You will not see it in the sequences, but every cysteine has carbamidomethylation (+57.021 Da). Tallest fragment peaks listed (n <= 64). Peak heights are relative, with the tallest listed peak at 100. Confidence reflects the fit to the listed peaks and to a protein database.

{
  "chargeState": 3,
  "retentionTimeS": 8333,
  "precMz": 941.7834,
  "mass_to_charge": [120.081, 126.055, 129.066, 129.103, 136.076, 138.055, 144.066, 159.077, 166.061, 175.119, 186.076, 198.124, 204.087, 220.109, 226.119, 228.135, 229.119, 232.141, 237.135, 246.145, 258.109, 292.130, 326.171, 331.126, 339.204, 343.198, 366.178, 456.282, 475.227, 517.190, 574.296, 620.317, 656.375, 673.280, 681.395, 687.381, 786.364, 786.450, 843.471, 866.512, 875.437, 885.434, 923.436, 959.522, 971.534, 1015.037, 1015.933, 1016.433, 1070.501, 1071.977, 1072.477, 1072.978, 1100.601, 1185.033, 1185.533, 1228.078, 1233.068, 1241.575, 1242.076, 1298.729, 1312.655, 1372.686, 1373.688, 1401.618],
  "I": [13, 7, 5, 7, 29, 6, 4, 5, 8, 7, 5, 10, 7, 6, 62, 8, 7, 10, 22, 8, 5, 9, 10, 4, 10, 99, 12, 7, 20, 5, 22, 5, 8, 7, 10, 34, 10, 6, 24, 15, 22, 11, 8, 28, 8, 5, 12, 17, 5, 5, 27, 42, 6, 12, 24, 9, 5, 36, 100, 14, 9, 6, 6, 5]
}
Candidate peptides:
#1 VHETTYTADENGFHPSGADIPQLPQV (0.60)
Observed mass: 2822.328 Da
Identified fragments: {"120.081": "imm(F)", "136.076": "imm(Y)", "228.135": "y2-H2O", "229.119": "y2-NH3", "237.135": "b2", "246.145": "y2", "326.171": "y3-NH3", "331.126": "internal SGAD", "339.204": "internal IPQ", "343.198": "y3", "366.178": "b3", "456.282": "y4", "681.395": "y6", "1071.977": "b20^2"}

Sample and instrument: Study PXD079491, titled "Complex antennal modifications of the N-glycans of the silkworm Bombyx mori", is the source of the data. Origin (species): Bombyx mori. Recorded for this sample: extract: HILIC glycopeptide enrichment, trypsin in-solution digest. Enzyme: trypsin. MS/MS on Q Exactive HF, fragmentation by HCD.